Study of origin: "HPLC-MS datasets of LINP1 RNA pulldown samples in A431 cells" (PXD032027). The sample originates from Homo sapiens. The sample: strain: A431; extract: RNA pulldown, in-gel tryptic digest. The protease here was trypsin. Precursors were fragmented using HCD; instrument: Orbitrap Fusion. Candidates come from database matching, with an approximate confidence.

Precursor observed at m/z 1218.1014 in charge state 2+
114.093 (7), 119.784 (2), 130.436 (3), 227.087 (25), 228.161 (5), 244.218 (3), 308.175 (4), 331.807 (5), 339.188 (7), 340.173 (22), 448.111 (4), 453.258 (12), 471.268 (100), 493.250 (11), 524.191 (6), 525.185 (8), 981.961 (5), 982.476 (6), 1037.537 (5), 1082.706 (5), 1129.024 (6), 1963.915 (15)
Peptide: no confident match